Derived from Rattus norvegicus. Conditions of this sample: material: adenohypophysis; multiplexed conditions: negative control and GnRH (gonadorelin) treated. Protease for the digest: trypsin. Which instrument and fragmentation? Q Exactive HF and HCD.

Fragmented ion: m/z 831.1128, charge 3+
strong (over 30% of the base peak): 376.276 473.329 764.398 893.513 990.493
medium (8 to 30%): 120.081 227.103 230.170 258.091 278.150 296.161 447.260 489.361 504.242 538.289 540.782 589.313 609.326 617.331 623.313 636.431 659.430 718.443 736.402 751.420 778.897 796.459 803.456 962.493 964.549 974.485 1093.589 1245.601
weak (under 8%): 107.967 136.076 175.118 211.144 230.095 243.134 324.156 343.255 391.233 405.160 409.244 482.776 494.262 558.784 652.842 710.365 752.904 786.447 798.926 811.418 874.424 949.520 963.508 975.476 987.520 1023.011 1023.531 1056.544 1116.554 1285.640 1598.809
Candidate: (tmt)-NC(cam)LFPEPPTIEAPC(cam)FLK(tmt), probability 0.99
Modifications: a TMT 6/10/11-plex tag on the N-terminus, carbamidomethylation on C2, carbamidomethylation on C14 and a TMT 6/10/11-plex tag on K17; Formula: C109[13C]8H181N23[15N]2O30S2; Calculated monoisotopic mass: 2490.3057 Da; Precursor mass error: +4.4 ppm; Intensity explained: 70%; Cleavages seen: 12 of 16; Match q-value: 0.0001; Source protein: Telomerase protein component 1 (Tep1, O08653); Protein positions: 148-164; Precursor neutral mass: 2490.317 Da; Order taken from the database: N1-C2, P5-E6, P7-T9
Labelled peaks: 120.081 [Imm-F], 227.103 [int. PE], 230.095 [int. PC(cam)-CO], 230.170 [tag ion], 243.134 [int. IE], 258.091 [int. PC(cam)], 278.150 [int. PPT-H2O], 296.161 [int. PPT], 324.156 [int. PEP], 376.276 [y1], 405.160 [int. PC(cam)F], 409.244 [int. PPTI], 447.260 [y5++], 482.776 [y6++], 489.361 [y2], 504.242 [b2], 538.289 [int. PPTIE], 609.326 [int. PPTIEA], 617.331 [b3], 636.431 [y3], 736.402 [a4], 751.420 [y11++], 764.398 [b4], 796.459 [y4], 893.513 [y5], 962.493 [a6], 964.549 [y6], 990.493 [b6], 1093.589 [y7], 1285.640 [b9], 1598.809 [b12]